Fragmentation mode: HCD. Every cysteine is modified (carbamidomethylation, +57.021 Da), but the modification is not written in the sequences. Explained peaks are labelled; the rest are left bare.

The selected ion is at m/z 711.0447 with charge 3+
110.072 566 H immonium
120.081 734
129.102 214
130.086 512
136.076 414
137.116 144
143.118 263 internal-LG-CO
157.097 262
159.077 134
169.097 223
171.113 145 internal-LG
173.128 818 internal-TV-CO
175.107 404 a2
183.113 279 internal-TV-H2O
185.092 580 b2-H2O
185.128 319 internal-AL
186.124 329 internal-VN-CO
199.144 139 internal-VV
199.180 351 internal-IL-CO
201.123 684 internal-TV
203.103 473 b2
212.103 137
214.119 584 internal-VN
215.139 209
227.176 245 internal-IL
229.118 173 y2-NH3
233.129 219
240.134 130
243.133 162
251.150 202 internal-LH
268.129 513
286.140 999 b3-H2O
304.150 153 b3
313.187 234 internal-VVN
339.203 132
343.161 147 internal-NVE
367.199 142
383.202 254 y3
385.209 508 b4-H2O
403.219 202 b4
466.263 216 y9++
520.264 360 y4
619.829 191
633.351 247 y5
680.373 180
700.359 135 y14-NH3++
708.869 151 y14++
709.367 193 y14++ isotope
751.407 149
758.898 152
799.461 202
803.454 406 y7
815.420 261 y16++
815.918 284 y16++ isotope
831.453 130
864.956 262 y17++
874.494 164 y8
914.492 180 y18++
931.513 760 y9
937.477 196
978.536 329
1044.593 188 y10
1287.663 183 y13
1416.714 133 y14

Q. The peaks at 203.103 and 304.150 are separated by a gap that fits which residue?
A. The spacing of 101.047 matches threonine (T), whose residue mass is 101.048.

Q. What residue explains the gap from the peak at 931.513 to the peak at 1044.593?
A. For a gap of 113.080, the match is leucine or isoleucine (L/I), with residue mass 113.084.

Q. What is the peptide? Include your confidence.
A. TTTVVNVEGDALGAGILHHLN [99%]